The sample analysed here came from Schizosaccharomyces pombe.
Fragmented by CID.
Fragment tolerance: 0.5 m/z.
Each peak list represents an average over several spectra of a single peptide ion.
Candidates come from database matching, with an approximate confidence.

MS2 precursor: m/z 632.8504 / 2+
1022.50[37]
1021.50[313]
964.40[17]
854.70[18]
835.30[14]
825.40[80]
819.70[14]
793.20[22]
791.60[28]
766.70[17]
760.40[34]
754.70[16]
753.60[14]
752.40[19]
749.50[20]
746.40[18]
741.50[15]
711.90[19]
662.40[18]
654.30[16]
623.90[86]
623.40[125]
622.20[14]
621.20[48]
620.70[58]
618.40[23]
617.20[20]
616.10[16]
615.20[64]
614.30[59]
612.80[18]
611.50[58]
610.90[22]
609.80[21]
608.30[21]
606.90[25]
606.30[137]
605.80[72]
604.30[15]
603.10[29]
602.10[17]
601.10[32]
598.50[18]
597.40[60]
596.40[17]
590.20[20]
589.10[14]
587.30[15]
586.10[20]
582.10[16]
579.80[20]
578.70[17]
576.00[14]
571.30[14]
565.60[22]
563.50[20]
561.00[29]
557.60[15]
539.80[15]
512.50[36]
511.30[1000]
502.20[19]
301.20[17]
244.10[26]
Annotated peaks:
y7 825.40
y9 1021.50
y9 2+ 511.30
y10 2+ 561.00
parent-H2O 2+ 623.40
y9 isotope 1022.50
First choice: SGVPVYTFLGPK (confidence 0.99)
Chemical formula: C61H93N13O16; Monoisotopic mass: 1263.6863 Da; Protein match: Amino-acid acetyltransferase, mitochondrial (arg6, O94330); Protein positions: 329-340; Residues the ladder does not order: S1-G2, P4-V5, Y6-K12